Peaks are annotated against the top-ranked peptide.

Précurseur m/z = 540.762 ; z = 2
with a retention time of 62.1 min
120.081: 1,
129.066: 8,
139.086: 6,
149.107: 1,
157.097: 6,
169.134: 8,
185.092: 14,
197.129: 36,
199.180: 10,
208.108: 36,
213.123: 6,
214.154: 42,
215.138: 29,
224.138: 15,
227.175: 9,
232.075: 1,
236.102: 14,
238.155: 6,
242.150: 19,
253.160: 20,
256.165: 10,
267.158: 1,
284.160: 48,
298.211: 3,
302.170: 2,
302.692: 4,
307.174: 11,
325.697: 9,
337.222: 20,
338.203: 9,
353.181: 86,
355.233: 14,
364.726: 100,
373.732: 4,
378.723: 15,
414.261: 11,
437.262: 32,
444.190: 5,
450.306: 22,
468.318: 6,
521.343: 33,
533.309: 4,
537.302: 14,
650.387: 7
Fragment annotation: y2 (215.14), b2 (242.15), b3 (355.23), b4 (468.32), y2-H2O (197.13), y3-H3PO4 (284.16), y4-H3PO4 (444.19), b2-H2O (224.14), b3-H2O (337.22), b3-NH3 (338.20), b4-H2O (450.31), b5-H2O (521.34), a2 (214.15), int(LIA) (298.21)
Plausible peptides:
1. QILIAC[+57.0215]S[+79.9663]PV 0.99
Elemental formula: C44H78N11O16PS; Intensity explained: 40%; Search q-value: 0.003; Source protein: Deoxynucleotidyltransferase terminal-interacting protein 2 (DNTTIP2, Q5QJE6); Organism: Homo sapiens; Precursor neutral mass: 1079.509 Da; Order taken from the database: Q1-I2, A5-S7, P8-V9

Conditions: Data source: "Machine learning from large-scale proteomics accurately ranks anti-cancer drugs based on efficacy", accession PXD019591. The sample was taken from Homo sapiens. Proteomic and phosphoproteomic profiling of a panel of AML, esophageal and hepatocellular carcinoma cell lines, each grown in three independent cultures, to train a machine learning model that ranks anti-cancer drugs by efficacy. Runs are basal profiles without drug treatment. The protease used was trypsin. Instrument of acquisition: Q Exactive Plus.